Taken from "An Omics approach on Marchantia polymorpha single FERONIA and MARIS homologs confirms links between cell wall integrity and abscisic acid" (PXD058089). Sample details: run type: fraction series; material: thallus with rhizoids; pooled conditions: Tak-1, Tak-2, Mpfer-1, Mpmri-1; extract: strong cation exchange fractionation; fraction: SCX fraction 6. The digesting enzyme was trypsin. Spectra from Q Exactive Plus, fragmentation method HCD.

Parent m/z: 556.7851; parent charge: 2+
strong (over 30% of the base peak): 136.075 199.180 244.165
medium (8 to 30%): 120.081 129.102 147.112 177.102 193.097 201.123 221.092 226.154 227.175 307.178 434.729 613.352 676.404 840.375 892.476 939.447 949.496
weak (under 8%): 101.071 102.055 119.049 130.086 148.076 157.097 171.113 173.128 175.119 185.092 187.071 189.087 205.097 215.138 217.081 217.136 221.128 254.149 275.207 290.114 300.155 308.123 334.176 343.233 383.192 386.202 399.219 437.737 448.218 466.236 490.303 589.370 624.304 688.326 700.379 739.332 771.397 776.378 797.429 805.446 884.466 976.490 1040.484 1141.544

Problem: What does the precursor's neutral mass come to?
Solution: By the relation M = (m/z − 1.00728) × 2, M is 1111.556 Da.

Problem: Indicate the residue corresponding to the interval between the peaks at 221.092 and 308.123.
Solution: The separation is 87.031, consistent with serine (S) at residue mass 87.032.

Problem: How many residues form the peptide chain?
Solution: Residue count: 10.

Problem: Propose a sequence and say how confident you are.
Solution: YGSESVFVPK (confidence 99%)

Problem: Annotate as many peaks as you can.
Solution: 147.11 is y1, 244.17 is y2, 343.23 is y3, 490.30 is y4, 589.37 is y5, 676.40 is y6, 805.45 is y7, 892.48 is y8, 949.50 is y9, 221.09 is b2, 308.12 is b3, 129.10 is y1-H2O, 130.09 is y1-NH3, 226.15 is y2-H2O, 437.74 is y8-H2O 2+, 290.11 is b3-H2O, 193.10 is a2, 189.09 is internal-SE-CO, 217.08 is internal-SE, 334.18 is internal-SVF, 102.06 is immonium E, 120.08 is immonium F, 136.08 is immonium Y

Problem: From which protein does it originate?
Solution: carotenoid 9,10-dioxygenase (AXG93_4875s1080, A0A176WMU8), residues 546 to 555; number of other genes with the same peptide: 1.